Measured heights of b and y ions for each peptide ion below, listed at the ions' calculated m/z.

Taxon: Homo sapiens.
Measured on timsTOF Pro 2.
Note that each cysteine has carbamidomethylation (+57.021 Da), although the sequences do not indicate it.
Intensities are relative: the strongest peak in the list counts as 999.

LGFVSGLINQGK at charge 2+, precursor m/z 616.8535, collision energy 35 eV
318.181 999 b3
446.236 733 y4
559.320 466 y5
729.425 819 y7
816.457 440 y8
915.526 333 y9
1119.616 253 y11

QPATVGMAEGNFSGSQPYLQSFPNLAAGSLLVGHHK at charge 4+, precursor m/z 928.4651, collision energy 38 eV
297.156 688 b3
577.320 426 y5
685.334 180 b7
690.405 90 y6
707.402 557 y14^2+
756.371 369 b8
780.936 532 y15^2+
803.489 442 y7
824.452 672 y16^2+
885.413 410 b9
888.481 639 y17^2+
945.023 761 y18^2+
947.542 188 y9
1018.579 639 y10
1026.555 720 y19^2+
1056.478 852 b11
1075.081 999 y20^2+
1139.111 982 y21^2+
1182.627 393 y22^2+
1202.700 393 y12
1203.546 450 b12
1211.137 590 y23^2+
1254.653 655 y24^2+
1290.578 508 b13
1347.600 205 b14
1413.796 74 y14
1434.632 188 b15
1562.690 82 b16

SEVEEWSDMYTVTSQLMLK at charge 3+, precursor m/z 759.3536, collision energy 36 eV
504.321 666 y4
574.235 638 b5
632.380 542 y5
719.412 466 y6
760.315 999 b6
820.460 514 y7
919.528 580 y8
962.374 342 b8
1020.576 124 y9
1093.414 238 b9
1183.639 609 y10
1256.478 86 b10

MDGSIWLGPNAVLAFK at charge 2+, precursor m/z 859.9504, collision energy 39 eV
247.075 365 b2
304.096 556 b3
365.218 556 y3
391.128 947 b4
478.302 634 y4
504.212 999 b5
577.371 695 y5
648.408 400 y6
690.292 504 b6
803.376 599 b7
859.504 356 y8
860.397 191 b8
916.525 660 y9
1029.609 981 y10
1071.493 625 b10
1142.530 165 b11
1215.688 539 y11
1328.772 96 y12
1415.805 243 y13

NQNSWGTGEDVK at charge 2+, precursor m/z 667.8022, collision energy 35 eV
243.109 371 b2
246.181 141 y2
357.152 170 b3
361.208 113 y3
444.184 209 b4
490.251 148 y4
547.272 415 y5
630.263 170 b5
648.320 287 y6
705.341 999 y7
788.332 124 b7
891.421 434 y8
978.453 245 y9
1089.423 40 b10
1092.496 377 y10
1220.554 38 y11

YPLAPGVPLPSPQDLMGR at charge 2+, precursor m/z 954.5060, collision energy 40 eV
445.245 894 b4
698.387 371 b7
816.403 466 y7
908.524 400 b9
1000.488 247 y9
1092.609 238 b11
1210.625 999 y11

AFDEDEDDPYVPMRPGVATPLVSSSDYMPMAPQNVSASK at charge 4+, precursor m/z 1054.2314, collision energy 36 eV
392.214 644 y4
565.287 956 y11^2+
712.339 698 y13^2+
830.437 483 y8
901.474 741 y9
1032.514 817 y10
1055.003 999 y20^2+
1129.567 344 y11
1158.528 537 b21^2+
1208.062 902 b22^2+
1260.608 376 y12
1296.490 505 b11
1396.124 505 b26^2+
1423.671 462 y13

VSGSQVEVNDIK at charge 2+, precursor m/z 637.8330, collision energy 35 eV
375.224 688 y3
459.220 999 b5
489.267 74 y4
588.335 786 y5
717.378 410 y6
816.446 581 y7
944.505 852 y8
1088.558 352 y10
1175.590 172 y11